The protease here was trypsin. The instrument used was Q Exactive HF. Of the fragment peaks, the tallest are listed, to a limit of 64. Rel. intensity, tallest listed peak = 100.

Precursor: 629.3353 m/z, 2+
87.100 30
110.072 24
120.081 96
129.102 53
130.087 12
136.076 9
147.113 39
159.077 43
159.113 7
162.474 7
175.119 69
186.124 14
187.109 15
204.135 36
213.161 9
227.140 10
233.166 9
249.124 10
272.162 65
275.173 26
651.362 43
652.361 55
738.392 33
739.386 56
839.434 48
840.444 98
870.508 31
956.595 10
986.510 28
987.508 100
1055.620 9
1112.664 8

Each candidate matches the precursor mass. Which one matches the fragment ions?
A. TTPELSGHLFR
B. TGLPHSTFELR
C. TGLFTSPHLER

C

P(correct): 99%
Fragment assignments:
110.072	immonium H
120.081	immonium F
159.077	b2
175.119	y1
249.124	int. FT
272.162	b3
651.362	y5
738.392	y6
839.434	y7
986.510	y8